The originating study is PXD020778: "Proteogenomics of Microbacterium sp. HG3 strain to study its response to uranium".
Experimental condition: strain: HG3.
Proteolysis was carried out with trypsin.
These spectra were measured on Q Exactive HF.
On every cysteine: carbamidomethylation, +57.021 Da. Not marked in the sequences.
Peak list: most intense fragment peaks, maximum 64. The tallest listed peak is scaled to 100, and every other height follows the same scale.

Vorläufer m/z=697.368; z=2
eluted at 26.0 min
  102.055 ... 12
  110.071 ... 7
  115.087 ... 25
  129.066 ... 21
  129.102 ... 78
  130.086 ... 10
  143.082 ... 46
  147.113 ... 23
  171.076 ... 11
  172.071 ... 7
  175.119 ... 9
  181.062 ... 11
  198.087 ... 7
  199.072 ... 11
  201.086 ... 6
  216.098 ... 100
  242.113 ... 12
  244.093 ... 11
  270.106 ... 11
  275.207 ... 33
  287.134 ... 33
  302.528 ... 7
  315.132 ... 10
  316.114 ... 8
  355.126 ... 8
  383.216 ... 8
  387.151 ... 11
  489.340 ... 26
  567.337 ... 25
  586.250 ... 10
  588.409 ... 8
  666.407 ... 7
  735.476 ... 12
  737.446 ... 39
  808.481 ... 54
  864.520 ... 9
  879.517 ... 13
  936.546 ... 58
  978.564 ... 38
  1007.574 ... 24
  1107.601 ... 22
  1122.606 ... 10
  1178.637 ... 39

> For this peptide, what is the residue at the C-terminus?
Arginine, written R.

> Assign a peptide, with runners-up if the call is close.
AAEDAGAAAVALHAR
Reliability: highly likely

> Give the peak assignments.
936.546 y(10), 808.481 y(8), 143.082 b(2), 737.446 y(7), 567.337 y(5), 115.087 a(2), 1007.574 y(11), 879.517 y(9), 102.055 immonium E, 387.151 b(4), 244.093 int. DAG, 1122.606 y(12), 315.132 int. DAGA, 586.250 b(7), 175.119 y(1), 316.114 int. AED, 383.216 y(3), 666.407 y(6), 110.071 immonium H
Likely also present: TNAENEFVTIKK, 2+, precursor 697.37. Ions: 147.113 y(1), 216.098 b(2), 275.207 y(2), 287.134 b(3), 489.340 y(4), 588.409 y(5), 735.476 y(6), 864.520 y(7), 978.564 y(8), 1107.601 y(9), 1178.637 y(10)